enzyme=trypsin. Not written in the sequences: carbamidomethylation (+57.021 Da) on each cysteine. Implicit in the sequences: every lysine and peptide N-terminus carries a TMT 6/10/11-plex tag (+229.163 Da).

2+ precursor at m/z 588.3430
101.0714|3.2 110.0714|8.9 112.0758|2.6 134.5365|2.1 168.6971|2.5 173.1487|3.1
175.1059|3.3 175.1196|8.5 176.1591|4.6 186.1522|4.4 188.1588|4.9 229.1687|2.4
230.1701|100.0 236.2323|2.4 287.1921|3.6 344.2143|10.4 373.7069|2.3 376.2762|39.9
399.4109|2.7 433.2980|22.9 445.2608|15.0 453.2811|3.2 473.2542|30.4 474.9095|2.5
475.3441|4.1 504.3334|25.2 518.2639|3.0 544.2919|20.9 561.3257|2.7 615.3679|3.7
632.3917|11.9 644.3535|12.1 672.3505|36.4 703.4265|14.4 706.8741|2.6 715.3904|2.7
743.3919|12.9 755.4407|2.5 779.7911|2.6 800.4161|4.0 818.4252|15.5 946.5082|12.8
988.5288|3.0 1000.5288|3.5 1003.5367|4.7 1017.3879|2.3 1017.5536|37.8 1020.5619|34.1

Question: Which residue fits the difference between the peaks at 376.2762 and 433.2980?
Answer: The distance between the peaks is 57.0218, which fits the residue mass of glycine (G), 57.0215.

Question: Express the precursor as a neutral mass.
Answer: Take the m/z, subtract 1.00728, multiply what remains by 2, and you get 1174.671 Da.

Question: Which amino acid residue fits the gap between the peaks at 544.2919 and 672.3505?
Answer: Spacing 128.0586 -> glutamine (Q), residue mass 128.0586.

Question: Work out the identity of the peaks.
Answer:
mz,ion
101.0714,Q immonium
230.1701,cleaved tag
287.1921,b1
344.2143,b2
376.2762,y1
433.2980,y2
445.2608,a3
473.2542,b3
504.3334,y3
544.2919,b4
615.3679,y4-NH3
632.3917,y4
644.3535,a5
672.3505,b5
703.4265,y5
715.3904,a6
743.3919,b6
800.4161,b7

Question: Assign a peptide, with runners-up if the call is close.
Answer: GGEAQAGK - almost certain